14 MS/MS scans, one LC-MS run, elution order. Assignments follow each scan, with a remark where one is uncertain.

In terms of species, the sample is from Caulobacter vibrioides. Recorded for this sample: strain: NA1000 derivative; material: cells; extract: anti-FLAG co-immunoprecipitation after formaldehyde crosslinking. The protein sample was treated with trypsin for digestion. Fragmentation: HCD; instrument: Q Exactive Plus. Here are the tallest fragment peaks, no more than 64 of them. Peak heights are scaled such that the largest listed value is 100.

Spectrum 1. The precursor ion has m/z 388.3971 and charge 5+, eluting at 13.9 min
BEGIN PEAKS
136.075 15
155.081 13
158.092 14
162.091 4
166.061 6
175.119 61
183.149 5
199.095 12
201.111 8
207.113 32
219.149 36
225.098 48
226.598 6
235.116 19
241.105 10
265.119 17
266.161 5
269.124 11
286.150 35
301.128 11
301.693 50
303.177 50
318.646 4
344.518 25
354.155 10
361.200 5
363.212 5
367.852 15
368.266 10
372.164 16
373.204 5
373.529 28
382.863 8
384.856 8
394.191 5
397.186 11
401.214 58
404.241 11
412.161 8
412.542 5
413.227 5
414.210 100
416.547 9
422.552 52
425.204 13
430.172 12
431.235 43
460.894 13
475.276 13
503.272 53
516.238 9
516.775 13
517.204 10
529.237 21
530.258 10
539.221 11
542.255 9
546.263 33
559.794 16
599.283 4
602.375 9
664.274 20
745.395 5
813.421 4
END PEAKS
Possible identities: {"VFSHYEPHKGPIDQQR": 0.90}
Mass error: -2.7 ppm
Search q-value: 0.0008
Fragment assignments: {"y1": 175.119, "y2": 303.177, "y3": 431.235, "y4": 546.263, "y7": 813.421, "y1-NH3": 158.092, "y2-NH3": 286.150, "y3-H2O": 413.227, "y3-NH3": 414.210, "y4-NH3": 529.237, "y4-NH3²⁺": 265.119, "a2": 219.149, "int FSH-H2O": 354.155, "int PHK": 363.212, "int FSH": 372.164, "int HYE-H2O": 412.161, "int HYE": 430.172, "int SHYE": 517.204, "immonium Y": 136.075}
Looks chimeric with: RGFAAM(ox)DPER [z=3] - b3 361.200, y3 401.214, b5 503.272, y4 516.238

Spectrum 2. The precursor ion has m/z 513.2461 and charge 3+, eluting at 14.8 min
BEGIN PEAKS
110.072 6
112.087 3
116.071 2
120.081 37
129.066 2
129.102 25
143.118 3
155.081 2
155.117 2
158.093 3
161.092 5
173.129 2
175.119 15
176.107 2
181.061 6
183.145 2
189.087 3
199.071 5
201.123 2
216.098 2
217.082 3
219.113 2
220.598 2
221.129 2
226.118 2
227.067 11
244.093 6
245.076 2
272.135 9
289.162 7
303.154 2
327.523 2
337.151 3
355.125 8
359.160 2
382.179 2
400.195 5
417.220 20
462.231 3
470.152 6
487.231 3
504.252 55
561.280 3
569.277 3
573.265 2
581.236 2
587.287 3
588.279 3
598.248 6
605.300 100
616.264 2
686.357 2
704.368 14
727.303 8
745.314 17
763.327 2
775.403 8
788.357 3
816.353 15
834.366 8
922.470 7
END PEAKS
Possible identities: {"EDQDKFAVTSQNR": 0.99}
Mass error: -0.2 ppm
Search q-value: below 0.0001
Fragment assignments: {"y1": 175.119, "y2": 289.162, "y3": 417.220, "y4": 504.252, "y5": 605.300, "y5²⁺": 303.154, "y6": 704.368, "y7": 775.403, "y8": 922.470, "b2": 245.076, "b5": 616.264, "b6": 763.327, "b7": 834.366, "y1-NH3": 158.093, "y2-NH3": 272.135, "y3-NH3": 400.195, "y4-NH3": 487.231, "y5-H2O": 587.287, "y5-NH3": 588.279, "y6-H2O": 686.357, "b2-H2O": 227.067, "b3-H2O": 355.125, "b4-H2O": 470.152, "b5-H2O": 598.248, "b6-H2O": 745.314, "b7-H2O": 816.353, "a2": 217.082, "int TS-CO": 161.092, "int VT-CO": 173.129, "int TS": 189.087, "int VT": 201.123, "int SQ": 216.098, "int FA": 219.113, "int DQ": 244.093, "int DKFA": 462.231, "immonium R-NH3": 112.087, "immonium F": 120.081}

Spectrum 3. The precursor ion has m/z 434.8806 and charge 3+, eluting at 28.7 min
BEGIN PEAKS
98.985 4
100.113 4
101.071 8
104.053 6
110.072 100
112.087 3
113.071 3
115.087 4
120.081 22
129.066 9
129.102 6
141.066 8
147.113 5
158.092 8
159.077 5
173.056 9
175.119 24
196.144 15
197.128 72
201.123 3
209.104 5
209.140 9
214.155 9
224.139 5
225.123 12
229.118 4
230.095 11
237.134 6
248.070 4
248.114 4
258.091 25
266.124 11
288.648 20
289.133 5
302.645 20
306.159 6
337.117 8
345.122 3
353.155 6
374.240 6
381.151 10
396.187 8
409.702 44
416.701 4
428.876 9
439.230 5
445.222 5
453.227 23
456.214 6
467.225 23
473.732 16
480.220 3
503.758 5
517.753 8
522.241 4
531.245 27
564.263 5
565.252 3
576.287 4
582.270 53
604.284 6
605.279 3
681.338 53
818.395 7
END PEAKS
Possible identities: {"QLDGAHVEFMR": 0.99}
Mass error: +1.0 ppm
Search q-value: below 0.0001
Fragment assignments: {"y1": 175.119, "y2": 306.159, "y3": 453.227, "y4": 582.270, "y5": 681.338, "y6": 818.395, "y6²⁺": 409.702, "y7²⁺": 445.222, "y8²⁺": 473.732, "y9²⁺": 531.245, "y1-NH3": 158.092, "y2-NH3": 289.133, "y4-H2O": 564.263, "y9-H2O²⁺": 522.241, "b2-H2O": 224.139, "b2-NH3": 225.123, "b4-H2O": 396.187, "b5-H2O": 467.225, "b6-H2O": 604.284, "b6-H2O²⁺": 302.645, "b8-H2O²⁺": 416.701, "a1": 101.071, "a2": 214.155, "prec-H2O³⁺": 428.876, "int GA": 129.066, "int DG": 173.056, "int LD-CO": 201.123, "int AH": 209.104, "int HV-CO": 209.140, "int LD": 229.118, "int HV": 237.134, "int GAH": 266.124, "int DGAH": 381.151, "immonium M": 104.053, "immonium H": 110.072, "immonium R-NH3": 112.087, "immonium F": 120.081}

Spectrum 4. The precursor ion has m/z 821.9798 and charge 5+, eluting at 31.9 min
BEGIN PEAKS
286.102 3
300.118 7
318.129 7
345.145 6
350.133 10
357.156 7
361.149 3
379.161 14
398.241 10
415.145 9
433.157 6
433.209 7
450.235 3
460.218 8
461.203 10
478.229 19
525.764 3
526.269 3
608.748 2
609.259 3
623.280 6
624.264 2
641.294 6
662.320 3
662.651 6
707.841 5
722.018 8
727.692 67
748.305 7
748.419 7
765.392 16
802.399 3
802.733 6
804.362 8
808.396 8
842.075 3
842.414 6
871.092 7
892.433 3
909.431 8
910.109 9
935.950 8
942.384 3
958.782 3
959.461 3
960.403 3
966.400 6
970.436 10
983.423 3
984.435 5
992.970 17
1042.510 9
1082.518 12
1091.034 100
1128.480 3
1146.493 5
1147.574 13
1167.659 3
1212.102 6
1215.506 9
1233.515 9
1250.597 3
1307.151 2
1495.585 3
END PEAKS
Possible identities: {"WSTAPHDTSYSFDSTELPVNSNKQYAEGNMGHRPGPK": 0.90}
Mass error: -0.8 ppm
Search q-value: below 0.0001
Fragment assignments: {"y4": 398.241, "y7": 748.419, "y10²⁺": 525.764, "y12": 1250.597, "y16²⁺": 892.433, "y17²⁺": 935.950, "y18²⁺": 992.970, "y18³⁺": 662.320, "y19²⁺": 1042.510, "y20²⁺": 1091.034, "y20³⁺": 727.692, "y21²⁺": 1147.574, "y21³⁺": 765.392, "y22²⁺": 1212.102, "y22³⁺": 808.396, "y23³⁺": 842.075, "y24³⁺": 871.092, "y25³⁺": 909.431, "b9": 983.423, "b10": 1146.493, "b11": 1233.515, "b13": 1495.585, "b13²⁺": 748.305, "y20-NH3²⁺": 1082.518, "b3-H2O": 357.156, "b10-H2O": 1128.480, "b11-H2O": 1215.506, "int STE-H2O": 300.118, "int STE": 318.129, "int SFD": 350.133, "int DSTE": 433.157, "y10²⁺ 13C": 526.269, "y18³⁺ 13C": 662.651, "y23³⁺ 13C": 842.414}

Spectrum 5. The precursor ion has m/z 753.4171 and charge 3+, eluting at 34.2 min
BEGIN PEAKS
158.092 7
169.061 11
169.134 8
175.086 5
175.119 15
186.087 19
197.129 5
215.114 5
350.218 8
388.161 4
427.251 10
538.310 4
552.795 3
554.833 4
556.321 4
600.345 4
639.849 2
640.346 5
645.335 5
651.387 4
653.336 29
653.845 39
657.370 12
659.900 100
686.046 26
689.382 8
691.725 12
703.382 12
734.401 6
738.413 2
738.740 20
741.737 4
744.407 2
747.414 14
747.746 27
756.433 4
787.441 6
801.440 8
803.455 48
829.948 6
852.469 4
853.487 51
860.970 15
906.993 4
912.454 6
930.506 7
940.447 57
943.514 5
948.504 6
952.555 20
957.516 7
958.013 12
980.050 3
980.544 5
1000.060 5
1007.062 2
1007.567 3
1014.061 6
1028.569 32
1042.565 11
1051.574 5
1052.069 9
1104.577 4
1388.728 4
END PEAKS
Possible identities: {"GQPVRDTGEPIRVPVGPGTLGR": 0.99}
Mass error: +0.2 ppm
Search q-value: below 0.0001
Fragment assignments: {"y1": 175.119, "y6": 600.345, "y7": 657.370, "y8": 756.433, "y9": 853.487, "y9²⁺": 427.251, "y10": 952.555, "y11²⁺": 554.833, "y13²⁺": 659.900, "y16²⁺": 803.455, "y17²⁺": 860.970, "y20³⁺": 691.725, "b2": 186.087, "b5": 538.310, "b6": 653.336, "b9": 940.447, "b12²⁺": 653.845, "b13²⁺": 703.382, "b15²⁺": 801.440, "b16²⁺": 829.948, "b18²⁺": 906.993, "b19²⁺": 957.516, "b20²⁺": 1014.061, "b21²⁺": 1042.565, "y2-NH3": 215.114, "y7-NH3": 640.346, "y13-NH3²⁺": 651.387, "y18-NH3²⁺": 930.506, "y19-NH3²⁺": 980.050, "y20-NH3²⁺": 1028.569, "b2-NH3": 169.061, "b12-NH3²⁺": 645.335, "b13-NH3": 1388.728, "b19-H2O²⁺": 948.504, "a2": 158.092, "a9": 912.454, "prec-H2O³⁺": 747.414, "prec-NH3³⁺": 747.746, "int PV-CO": 169.134, "int PV": 197.129, "b19²⁺ 13C": 958.013, "y19-NH3²⁺ 13C": 980.544}

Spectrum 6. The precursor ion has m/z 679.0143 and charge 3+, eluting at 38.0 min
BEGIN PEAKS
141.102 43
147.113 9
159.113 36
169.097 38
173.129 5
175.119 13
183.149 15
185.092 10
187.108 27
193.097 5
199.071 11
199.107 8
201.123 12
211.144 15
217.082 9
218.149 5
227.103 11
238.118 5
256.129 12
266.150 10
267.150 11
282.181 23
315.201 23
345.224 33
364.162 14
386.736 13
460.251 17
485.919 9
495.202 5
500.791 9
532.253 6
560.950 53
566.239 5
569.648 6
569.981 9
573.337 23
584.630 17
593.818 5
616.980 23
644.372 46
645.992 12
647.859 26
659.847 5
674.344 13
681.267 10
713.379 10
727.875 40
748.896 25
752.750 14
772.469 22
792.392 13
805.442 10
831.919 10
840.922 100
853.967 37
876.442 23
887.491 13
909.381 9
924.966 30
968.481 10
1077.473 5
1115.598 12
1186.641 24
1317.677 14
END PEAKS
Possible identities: {"VSPAPEHMADIDKALDVAR": 0.99}
Mass error: +0.3 ppm
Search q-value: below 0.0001
Fragment assignments: {"y1": 175.119, "y3": 345.224, "y4": 460.251, "y5": 573.337, "y6": 644.372, "y7": 772.469, "y7²⁺": 386.736, "y8": 887.491, "y9²⁺": 500.791, "y10": 1115.598, "y11": 1186.641, "y11²⁺": 593.818, "y12": 1317.677, "y13²⁺": 727.875, "y14²⁺": 792.392, "y15²⁺": 840.922, "y16²⁺": 876.442, "y16³⁺": 584.630, "y17²⁺": 924.966, "y17³⁺": 616.980, "y18²⁺": 968.481, "y18³⁺": 645.992, "b2": 187.108, "y15-H2O²⁺": 831.919, "b2-H2O": 169.097, "b3-H2O": 266.150, "a2": 159.113, "int SP": 185.092, "int PE-CO": 199.107, "int PE": 227.103, "int SPA-H2O": 238.118, "int SPA": 256.129, "int PEH": 364.162, "int PEHM": 495.202, "int PAPEH": 532.253, "int PEHMA": 566.239, "int PEHMAD": 681.267}

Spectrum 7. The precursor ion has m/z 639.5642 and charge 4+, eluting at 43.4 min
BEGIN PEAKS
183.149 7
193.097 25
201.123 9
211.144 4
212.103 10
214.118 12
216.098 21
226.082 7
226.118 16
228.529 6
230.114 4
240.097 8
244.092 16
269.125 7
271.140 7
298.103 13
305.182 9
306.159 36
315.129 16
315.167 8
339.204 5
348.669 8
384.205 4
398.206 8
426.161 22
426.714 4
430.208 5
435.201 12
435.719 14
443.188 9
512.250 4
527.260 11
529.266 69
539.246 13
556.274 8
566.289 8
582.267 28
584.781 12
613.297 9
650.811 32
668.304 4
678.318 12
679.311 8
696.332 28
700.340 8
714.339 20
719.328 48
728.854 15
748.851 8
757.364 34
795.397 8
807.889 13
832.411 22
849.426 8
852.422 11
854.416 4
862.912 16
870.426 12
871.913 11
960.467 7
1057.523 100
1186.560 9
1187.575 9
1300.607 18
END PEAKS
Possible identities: {"QGEQLGTVGATGGVNEPQLHFEMR": 0.99}
Mass error: +1.7 ppm
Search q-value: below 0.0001
Fragment assignments: {"y2": 306.159, "y3": 435.201, "y4": 582.267, "y5": 719.328, "y6": 832.411, "y7": 960.467, "y8": 1057.523, "y8²⁺": 529.266, "y9": 1186.560, "y10": 1300.607, "y10²⁺": 650.811, "y11²⁺": 700.340, "y12²⁺": 728.854, "y13²⁺": 757.364, "y14²⁺": 807.889, "y16²⁺": 871.913, "b3": 315.129, "b4": 443.188, "b5": 556.274, "b6": 613.297, "b7": 714.339, "b9": 870.426, "y9-H2O²⁺": 584.781, "y13-NH3²⁺": 748.851, "y16-H2O²⁺": 862.912, "b3-NH3": 298.103, "b4-NH3": 426.161, "b5-NH3": 539.246, "b7-H2O": 696.332, "b8-H2O": 795.397, "b9-H2O": 852.422, "int TV": 201.123, "int GAT-H2O": 212.103, "int VN": 214.118, "int TGG": 216.098, "int NE-H2O": 226.082, "int PQ": 226.118, "int GAT": 230.114, "int NE": 244.092, "int GVN": 271.140, "int GTVG": 315.167, "int PQL": 339.204, "int LHFE": 527.260}

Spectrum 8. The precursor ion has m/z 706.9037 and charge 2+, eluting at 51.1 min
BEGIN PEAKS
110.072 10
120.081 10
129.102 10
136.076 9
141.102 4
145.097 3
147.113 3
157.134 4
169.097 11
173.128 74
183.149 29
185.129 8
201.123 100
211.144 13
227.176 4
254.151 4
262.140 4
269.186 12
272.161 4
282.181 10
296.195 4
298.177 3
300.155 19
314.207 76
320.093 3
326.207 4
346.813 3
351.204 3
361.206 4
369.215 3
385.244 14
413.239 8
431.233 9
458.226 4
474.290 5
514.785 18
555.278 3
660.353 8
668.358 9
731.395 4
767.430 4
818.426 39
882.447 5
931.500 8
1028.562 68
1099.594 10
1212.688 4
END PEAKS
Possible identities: {"SILAPISAGELVDK": 0.99}
Mass error: +0.4 ppm
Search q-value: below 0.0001
Fragment assignments: {"y1": 147.113, "y2": 262.140, "y3": 361.206, "y4": 474.290, "y6": 660.353, "y7": 731.395, "y8": 818.426, "y9": 931.500, "y10": 1028.562, "y10²⁺": 514.785, "y11": 1099.594, "y12": 1212.688, "b2": 201.123, "b3": 314.207, "b4": 385.244, "y1-H2O": 129.102, "b3-H2O": 296.195, "a2": 173.128, "int AP-CO": 141.102, "int LA-CO": 157.134, "int AP": 169.097, "int PI-CO": 183.149, "int LA": 185.129, "int PI": 211.144, "int IL": 227.176, "int ISA-H2O": 254.151, "int ISA": 272.161, "int LAP": 282.181, "int PIS": 298.177, "int GEL": 300.155, "int APIS": 369.215, "int PISAGE": 555.278}

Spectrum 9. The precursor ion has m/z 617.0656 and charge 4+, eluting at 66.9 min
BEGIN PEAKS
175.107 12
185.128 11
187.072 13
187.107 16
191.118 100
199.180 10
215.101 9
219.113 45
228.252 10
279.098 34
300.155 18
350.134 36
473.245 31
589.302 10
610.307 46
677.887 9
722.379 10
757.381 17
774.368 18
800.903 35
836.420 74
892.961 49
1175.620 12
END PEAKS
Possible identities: {"AFYDALLASAGFRPLFDHPSGGR": 0.90}
Mass error: +1.8 ppm
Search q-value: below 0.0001
Fragment assignments: {"y5": 473.245, "y6": 610.307, "y14²⁺": 757.381, "y15²⁺": 800.903, "y16²⁺": 836.420, "y17²⁺": 892.961, "b2": 219.113, "a2": 191.118, "int AL": 185.128, "int DA": 187.072, "int YD": 279.098, "int DAL": 300.155, "int YDA": 350.134}

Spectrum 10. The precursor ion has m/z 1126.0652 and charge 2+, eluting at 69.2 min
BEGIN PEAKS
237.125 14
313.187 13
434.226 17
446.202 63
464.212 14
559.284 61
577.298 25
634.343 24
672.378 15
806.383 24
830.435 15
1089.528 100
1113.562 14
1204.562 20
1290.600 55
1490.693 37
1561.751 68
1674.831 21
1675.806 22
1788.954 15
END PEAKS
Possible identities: {"TYAGALIASLSNPWGDTVDATK": 0.90}
Mass error: -0.4 ppm
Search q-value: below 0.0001
Fragment assignments: {"y4": 434.226, "y6": 634.343, "y8": 806.383, "y10": 1089.528, "y12": 1290.600, "y14": 1490.693, "y15": 1561.751, "y16": 1674.831, "b5": 464.212, "b6": 577.298, "b5-H2O": 446.202, "b6-H2O": 559.284, "b7-H2O": 672.378, "b9-H2O": 830.435, "a2": 237.125, "int AGAL": 313.187}

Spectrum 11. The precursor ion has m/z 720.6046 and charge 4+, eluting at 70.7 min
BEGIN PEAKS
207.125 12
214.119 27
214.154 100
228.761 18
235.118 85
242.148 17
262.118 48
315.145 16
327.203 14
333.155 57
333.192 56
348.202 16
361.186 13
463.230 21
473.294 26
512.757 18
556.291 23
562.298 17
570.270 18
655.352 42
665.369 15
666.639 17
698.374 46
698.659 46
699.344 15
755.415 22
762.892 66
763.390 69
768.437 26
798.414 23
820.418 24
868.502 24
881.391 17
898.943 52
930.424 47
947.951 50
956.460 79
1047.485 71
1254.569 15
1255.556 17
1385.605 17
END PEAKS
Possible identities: {"QIAFNVIPHIDVFMDDGFTKEEWK": 0.90}
Mass error: -3.7 ppm
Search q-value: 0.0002
Fragment assignments: {"y2": 333.192, "y6": 820.418, "y8²⁺": 512.757, "y9²⁺": 570.270, "y10": 1254.569, "y11": 1385.605, "y15²⁺": 930.424, "y17²⁺": 1047.485, "y17³⁺": 698.659, "b2": 242.148, "b5-H2O": 556.291, "b6-H2O": 655.352, "b7-H2O": 768.437, "b12-H2O²⁺": 665.369, "b17-H2O²⁺": 947.951, "a2": 214.154, "int PH-CO": 207.125, "int NV": 214.119, "int PH": 235.118, "int FN": 262.118, "int NVI": 327.203, "int AFN": 333.155, "int IPH": 348.202, "int FNV": 361.186, "int PHID": 463.230, "int PHIDV": 562.298}

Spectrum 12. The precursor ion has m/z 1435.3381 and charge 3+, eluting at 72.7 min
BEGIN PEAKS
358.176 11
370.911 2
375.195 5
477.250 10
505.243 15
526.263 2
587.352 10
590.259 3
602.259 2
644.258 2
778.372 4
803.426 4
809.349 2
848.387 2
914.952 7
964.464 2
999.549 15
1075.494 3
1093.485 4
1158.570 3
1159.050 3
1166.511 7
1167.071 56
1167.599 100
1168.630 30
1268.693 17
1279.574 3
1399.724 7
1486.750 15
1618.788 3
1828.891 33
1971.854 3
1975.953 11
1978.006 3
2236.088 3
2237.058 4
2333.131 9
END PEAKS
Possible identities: {"VTGGQTYAWEADSTYVQNPPYFPNMSMTPAPVTDIVEAR": 0.90}
Mass error: +1.1 ppm
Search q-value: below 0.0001
Fragment assignments: {"y3": 375.195, "y5": 587.352, "y7": 803.426, "y9": 999.549, "y12": 1268.693, "y13": 1399.724, "y14": 1486.750, "y17": 1828.891, "y17²⁺": 914.952, "y18": 1975.953, "y20": 2236.088, "y21": 2333.131, "y21²⁺": 1167.071, "b8": 778.372, "b9": 964.464, "b10": 1093.485, "b12": 1279.574, "b18": 1971.854, "y3-NH3": 358.176, "y21-NH3²⁺": 1158.570, "b6-H2O": 526.263, "b10-H2O": 1075.494, "int YVQN": 505.243}

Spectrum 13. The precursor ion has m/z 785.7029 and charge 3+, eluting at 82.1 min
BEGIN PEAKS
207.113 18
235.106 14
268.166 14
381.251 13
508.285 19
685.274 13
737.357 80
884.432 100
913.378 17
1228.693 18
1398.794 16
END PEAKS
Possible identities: {"NPSDEAAIDVMNTLFGGDFVSR": 0.60, "another sequence or form": 0.40}
Fragment assignments: {"y4": 508.285, "y7": 737.357, "y8": 884.432, "b7": 685.274, "b9": 913.378}

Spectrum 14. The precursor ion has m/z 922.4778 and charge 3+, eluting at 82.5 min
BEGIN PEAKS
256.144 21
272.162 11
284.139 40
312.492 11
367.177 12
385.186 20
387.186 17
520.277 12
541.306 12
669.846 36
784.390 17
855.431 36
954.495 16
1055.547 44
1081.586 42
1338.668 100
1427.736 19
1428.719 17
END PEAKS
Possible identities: {"SALDPDKALIGFAGAPWTVATYMIEK": 0.90}
Mass error: -1.1 ppm
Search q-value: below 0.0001
Fragment assignments: {"y4": 520.277, "y6": 784.390, "y7": 855.431, "y8": 954.495, "y9": 1055.547, "y11": 1338.668, "y11²⁺": 669.846, "b3": 272.162, "b4": 387.186, "b11": 1081.586, "b11²⁺": 541.306, "b15": 1427.736, "int PW-CO": 256.144, "int PW": 284.139, "int PWT-H2O": 367.177, "int PWT": 385.186}